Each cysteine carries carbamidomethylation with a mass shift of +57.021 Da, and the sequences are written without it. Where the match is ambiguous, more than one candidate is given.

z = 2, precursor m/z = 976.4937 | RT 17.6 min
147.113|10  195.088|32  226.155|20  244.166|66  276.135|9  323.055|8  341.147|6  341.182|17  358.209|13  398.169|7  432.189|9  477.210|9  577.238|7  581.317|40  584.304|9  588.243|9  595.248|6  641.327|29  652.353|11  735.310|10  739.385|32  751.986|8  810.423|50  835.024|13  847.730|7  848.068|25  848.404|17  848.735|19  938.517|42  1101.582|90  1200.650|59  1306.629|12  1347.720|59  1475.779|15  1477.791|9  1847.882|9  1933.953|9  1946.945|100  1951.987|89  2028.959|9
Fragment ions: 581.317 [y5] | 652.353 [y6] | 739.385 [y7] | 810.423 [y8] | 938.517 [y9] | 1101.582 [y10] | 1200.650 [y11] | 1347.720 [y12] | 1475.779 [y13] | 477.210 [b5] | 588.243 [b6-17] | 735.310 [b7-17] | 1951.987 [parent] | 276.135 [FQ internal] | 358.209 [KASA internal]
Putative peptide: ASGNFQFVYKASAPHATR, 99%
PTMs: none
Calculated monoisotopic mass: 1950.9700 Da
Precursor error: +1.4 ppm
Share of listed intensity explained: 54%
Backbone bonds with an ion: 9 of 17
Protein match: Chitin-binding protein CbpD (cbpD, Q9I589)
Protein positions: 115-132
Precursor neutral mass: 1950.973 Da
Specificity: one end was not made by the enzyme
Order taken from the database: A1-F5, P14-R18

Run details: Biological source: Pseudomonas aeruginosa. Sample conditions: material: purified CbpD protein. Protein cleavage by trypsin. MS instrument: Q Exactive.